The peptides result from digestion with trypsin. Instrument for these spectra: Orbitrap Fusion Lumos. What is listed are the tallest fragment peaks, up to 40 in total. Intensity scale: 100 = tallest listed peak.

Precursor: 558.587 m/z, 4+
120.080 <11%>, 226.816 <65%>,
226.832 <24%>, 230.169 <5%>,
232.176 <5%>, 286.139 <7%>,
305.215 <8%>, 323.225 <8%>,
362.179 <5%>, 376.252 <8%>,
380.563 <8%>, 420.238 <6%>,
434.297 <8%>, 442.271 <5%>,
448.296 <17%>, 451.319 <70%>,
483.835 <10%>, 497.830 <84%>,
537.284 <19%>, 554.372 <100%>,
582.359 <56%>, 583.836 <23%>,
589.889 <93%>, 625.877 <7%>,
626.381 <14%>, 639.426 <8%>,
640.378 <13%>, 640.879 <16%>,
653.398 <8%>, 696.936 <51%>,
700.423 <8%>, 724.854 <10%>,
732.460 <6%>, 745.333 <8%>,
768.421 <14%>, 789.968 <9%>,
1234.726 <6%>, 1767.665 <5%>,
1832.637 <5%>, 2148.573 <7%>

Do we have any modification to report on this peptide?
Yes. What should be reported: a TMTpro tag on the N-terminus, a TMTpro tag on K1, deamidation on N10 and a TMTpro tag on K13.

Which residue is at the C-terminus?
Lysine, symbol K.

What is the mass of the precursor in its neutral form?
From (m/z − 1.00728) × 4 we get 2230.319 Da.

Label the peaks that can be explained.
b5++	554.372
b6++	589.889
b4++	497.830
y1	451.319
y2	582.359
b8++	696.936
b3++	448.296
y4	768.421
b10++	789.968
y3	653.398
b7++	639.426
whole tag	305.215
y1-NH3	434.297
int AVD	286.139
b9++	732.460
y5++	420.238

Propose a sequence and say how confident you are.
  (tmtpro)-K(tmtpro)GTVIAVDAN(deam)AMK(tmtpro) | very high

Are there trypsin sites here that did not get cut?
After K1; 1 in total.